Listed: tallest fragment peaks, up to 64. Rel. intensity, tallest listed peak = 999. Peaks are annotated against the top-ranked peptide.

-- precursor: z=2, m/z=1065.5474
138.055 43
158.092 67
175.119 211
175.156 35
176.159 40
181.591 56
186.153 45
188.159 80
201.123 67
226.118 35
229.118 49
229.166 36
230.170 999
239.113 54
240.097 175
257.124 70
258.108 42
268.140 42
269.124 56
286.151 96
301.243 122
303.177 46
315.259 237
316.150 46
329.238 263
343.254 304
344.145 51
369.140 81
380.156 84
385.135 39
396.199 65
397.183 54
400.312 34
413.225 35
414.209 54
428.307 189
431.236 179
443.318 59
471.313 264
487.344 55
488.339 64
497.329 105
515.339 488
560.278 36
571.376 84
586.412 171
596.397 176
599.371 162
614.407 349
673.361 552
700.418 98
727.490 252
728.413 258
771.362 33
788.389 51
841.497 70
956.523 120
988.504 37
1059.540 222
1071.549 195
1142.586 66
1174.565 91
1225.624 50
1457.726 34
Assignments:
- y1 +R, 175.12
- y2 +Q, 303.18
- y3 +Q, 431.24
- y4 +E, 560.28
- y5 +L, 673.36
- y6 +D, 788.39
- y8 +TV, 988.50
- y9 +A, 1059.54
- y10 +D, 1174.57
- b1 +[TMT6plex]-L, 343.25
- b2 +Q, 471.31
- b3 +Q, 599.37
- b4 +E, 728.41
- b5 +L, 841.50
- b6 +D, 956.52
- b7 +D, 1071.55
- b8 +A, 1142.59
- b11 +TVD, 1457.73
- y1-NH3, 158.09
- y2-NH3, 286.15
- y3-H2O, 413.23
- y3-NH3, 414.21
- y6-NH3, 771.36
- b9-H2O, 1225.62
- a1, 315.26
- a2, 443.32
- a3, 571.38
- a4, 700.42
- int(TV), 201.12
- int(LD), 229.12
- int(QE-H2O), 240.10
- int(QQ), 257.12
- int(QE), 258.11
- int(TVD), 316.15
- int(LDD), 344.15
- whole tag, 230.17
Best candidate: [TMT6plex]-LQQELDDATVDLEQQR (very strong, 99%)
Molecular formula: C86[13C]4H149N24[15N]O34
Share of listed intensity explained: 63%
Bonds covered: 14 of 15
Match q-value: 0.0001
Residues the ladder does not order: T9-V10

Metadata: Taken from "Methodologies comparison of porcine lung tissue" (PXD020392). Sample origin: Sus scrofa domesticus. Sample details: material: lung tissue; tmt mix: control and hydrogen sulfide inhalation lung samples; fraction: fraction 4. The sample was digested using trypsin. Spectra were acquired by HCD fragmentation; the instrument was Orbitrap Fusion Lumos.